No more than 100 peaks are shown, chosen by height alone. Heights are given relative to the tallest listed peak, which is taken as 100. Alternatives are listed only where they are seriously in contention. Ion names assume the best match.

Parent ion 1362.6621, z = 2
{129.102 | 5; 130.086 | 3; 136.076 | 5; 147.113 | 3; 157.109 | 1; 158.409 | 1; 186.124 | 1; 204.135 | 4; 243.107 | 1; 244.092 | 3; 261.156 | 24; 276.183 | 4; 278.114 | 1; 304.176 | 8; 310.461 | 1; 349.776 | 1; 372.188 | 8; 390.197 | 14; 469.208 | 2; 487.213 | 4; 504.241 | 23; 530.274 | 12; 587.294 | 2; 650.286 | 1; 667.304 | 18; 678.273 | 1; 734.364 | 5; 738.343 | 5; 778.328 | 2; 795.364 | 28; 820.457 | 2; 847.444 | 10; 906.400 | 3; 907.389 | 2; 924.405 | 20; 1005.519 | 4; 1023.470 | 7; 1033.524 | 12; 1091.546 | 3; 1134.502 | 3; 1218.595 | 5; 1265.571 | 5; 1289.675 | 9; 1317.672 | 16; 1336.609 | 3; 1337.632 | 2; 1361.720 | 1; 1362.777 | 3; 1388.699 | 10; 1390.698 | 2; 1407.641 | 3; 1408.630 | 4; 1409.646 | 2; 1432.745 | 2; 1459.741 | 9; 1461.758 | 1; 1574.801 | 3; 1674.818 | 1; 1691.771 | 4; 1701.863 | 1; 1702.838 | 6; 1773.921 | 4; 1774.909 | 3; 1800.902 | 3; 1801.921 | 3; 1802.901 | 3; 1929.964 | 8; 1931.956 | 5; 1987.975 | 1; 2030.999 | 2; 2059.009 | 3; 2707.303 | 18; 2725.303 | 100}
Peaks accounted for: 147.113 = y1 | 204.135 = y2 | 261.156 = y3 | 390.197 = y4 | 504.241 = y5 | 667.304 = y6 | 738.343 = y7 | 795.364 = y8 | 924.405 = y9 | 1023.470 = y10 | 1265.571 = y12 | 1336.609 = y13 | 1407.641 = y14 | 1691.771 = y18 | 304.176 = b2 | 530.274 = b4 | 587.294 = b5 | 734.364 = b6 | 847.444 = b7 | 1033.524 = b8 | 1218.595 = b11 | 1317.672 = b12 | 1388.699 = b13 | 1459.741 = b14 | 1701.863 = b16 | 1800.902 = b17 | 1929.964 = b18 | 129.102 = y1-H2O | 130.086 = y1-NH3 | 186.124 = y2-H2O | 372.188 = y4-H2O | 487.213 = y5-NH3 | 650.286 = y6-NH3 | 778.328 = y8-NH3 | 906.400 = y9-H2O | 907.389 = y9-NH3 | 1134.502 = y11-NH3 | 276.183 = a2 | 1289.675 = a12 | 243.107 = internal-NQ | 244.092 = internal-NE | 278.114 = internal-YN | 136.076 = immonium Y
What it could be:
  RFPEGFLWGGAVAANQVEGAYNEGGK, very high
Molecular formula: C123H178N34O37 | Precursor mass error: +0.2 ppm | Cleavages seen: 20 of 25 | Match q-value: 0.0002 | Protein's organism: Bacillus subtilis | Precursor neutral mass: 2723.310 Da

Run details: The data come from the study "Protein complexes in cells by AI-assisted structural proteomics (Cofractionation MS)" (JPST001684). Taxon: Bacillus subtilis subsp. subtilis str. 168. Conditions of this sample: strain: 168. enzyme=trypsin. Instrument | Q Exactive.